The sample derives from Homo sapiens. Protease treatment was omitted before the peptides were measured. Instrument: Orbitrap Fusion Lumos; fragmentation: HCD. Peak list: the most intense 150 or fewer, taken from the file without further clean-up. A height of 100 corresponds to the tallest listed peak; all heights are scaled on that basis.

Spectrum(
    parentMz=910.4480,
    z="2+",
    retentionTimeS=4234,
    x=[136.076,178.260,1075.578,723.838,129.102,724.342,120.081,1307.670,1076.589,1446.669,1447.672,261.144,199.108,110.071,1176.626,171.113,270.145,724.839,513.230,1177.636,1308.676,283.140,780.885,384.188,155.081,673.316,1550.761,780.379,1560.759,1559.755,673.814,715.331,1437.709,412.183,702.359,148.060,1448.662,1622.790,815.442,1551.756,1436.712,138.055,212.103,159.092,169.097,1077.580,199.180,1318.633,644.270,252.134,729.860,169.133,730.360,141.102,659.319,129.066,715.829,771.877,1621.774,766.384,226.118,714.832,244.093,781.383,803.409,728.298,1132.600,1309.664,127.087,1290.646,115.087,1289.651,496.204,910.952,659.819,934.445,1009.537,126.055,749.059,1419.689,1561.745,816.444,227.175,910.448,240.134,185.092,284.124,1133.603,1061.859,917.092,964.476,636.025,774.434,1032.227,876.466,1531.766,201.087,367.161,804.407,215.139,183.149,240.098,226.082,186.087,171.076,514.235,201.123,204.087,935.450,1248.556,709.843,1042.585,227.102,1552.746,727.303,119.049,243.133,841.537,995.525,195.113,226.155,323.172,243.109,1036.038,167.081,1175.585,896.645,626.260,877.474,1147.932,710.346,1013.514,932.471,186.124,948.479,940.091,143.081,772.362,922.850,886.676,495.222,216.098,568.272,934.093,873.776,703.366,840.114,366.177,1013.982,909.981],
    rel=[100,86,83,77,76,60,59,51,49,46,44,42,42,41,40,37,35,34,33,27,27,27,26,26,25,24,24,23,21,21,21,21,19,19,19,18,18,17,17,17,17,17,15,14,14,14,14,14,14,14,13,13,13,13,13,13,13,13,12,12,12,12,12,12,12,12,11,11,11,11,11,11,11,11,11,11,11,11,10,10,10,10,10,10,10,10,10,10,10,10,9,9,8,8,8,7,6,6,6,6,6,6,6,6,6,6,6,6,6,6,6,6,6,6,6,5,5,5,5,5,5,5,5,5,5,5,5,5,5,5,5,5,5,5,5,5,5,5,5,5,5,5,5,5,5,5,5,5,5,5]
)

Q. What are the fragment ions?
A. 120.081 F immonium; 141.102 PA-CO internal; 148.060 y1; 169.097 PA internal; 171.113 a2; 186.087 AN internal; 199.108 b2; 199.180 II-CO internal; 201.087 AE internal; 216.098 NE-CO internal; 226.082 NE-H2O internal; 227.175 II internal; 243.133 y2-H2O; 244.093 NE internal; 252.134 b3-H2O; 261.144 y2; 270.145 b3; 283.140 PAN internal; 366.177 b4-H2O; 367.161 b4-NH3; 384.188 b4; 412.183 PANE internal; 495.222 b5-H2O; 496.204 b5-NH3; 513.230 b5; 514.235 b5 M+1; 626.260 b6-H2O; 644.270 b6; 659.319 b12^2; 659.819 b12^2 M+1; 702.359 PTRFAE internal; 703.366 PTRFAE internal M+1; 714.832 b13-H2O^2; 715.331 b13-NH3^2; 715.829 b13-NH3^2 M+1; 723.838 b13^2; 724.342 b13^2 M+1; 724.839 b13^2 M+2; 727.303 b7-H2O; 728.298 b7-NH3; 780.379 b14^2; 780.885 b14^2 M+1; 781.383 b14^2 M+2; 910.448 precursor^2; 910.952 precursor^2 M+1; 1075.578 y9; 1076.589 y9 M+1; 1176.626 y10; 1177.636 y10 M+1; 1289.651 y11-H2O; 1290.646 y11-NH3; 1307.670 y11; 1308.676 y11 M+1; 1419.689 y12-NH3; 1436.712 y12; 1437.709 y12 M+1; 1446.669 b13; 1447.672 b13 M+1; 1448.662 b13 M+2; 1531.766 a14; 1550.761 y13; 1551.756 y13 M+1; 1552.746 y13 M+2; 1559.755 b14; 1560.759 b14 M+1

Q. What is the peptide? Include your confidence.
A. TPANEMTPTRFAEIIE, 0.99